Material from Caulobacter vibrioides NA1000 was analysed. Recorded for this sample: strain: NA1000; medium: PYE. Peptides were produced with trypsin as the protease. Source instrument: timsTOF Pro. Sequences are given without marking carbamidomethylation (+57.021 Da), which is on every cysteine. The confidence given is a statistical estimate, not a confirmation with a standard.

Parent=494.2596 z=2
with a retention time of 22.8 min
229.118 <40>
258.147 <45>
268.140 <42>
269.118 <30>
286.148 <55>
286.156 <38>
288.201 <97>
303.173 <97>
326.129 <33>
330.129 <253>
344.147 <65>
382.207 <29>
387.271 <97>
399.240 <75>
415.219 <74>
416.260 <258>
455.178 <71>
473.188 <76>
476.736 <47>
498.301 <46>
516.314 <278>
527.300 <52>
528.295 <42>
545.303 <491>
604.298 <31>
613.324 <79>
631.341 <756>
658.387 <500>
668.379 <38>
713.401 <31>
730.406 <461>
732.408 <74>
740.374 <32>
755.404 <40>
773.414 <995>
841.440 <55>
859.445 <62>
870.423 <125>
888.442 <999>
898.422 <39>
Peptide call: VDDLELQR
How sure: 99%
Mods: none
Elemental formula: C41H70N12O16
Calculated mass: 986.5033 Da
Matched intensity: 57%
Bond coverage: 5 of 7
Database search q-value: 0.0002
From protein: DNA ligase (ligA, B8H5Y7)
Protein positions: 303-310
Protein's organism: Caulobacter vibrioides
Neutral mass: 986.505 Da
Residues whose order the peaks leave open: L6-R8
Ion assignments:
- 229.118: internal DL
- 286.148: y2-NH3
- 330.129: b3
- 344.147: internal DDL
- 416.260: y3
- 545.303: y4
- 658.387: y5
- 755.404: y6-H2O
- 773.414: y6
- 870.423: y7-H2O
- 888.442: y7
Probable second peptide in the scan: EEVDEVIR, charge 2, m/z 494.75; its peaks: y2 288.201, y3 387.271, b4 473.188, y4 516.314, y5 631.341, y6 730.406, y7 859.445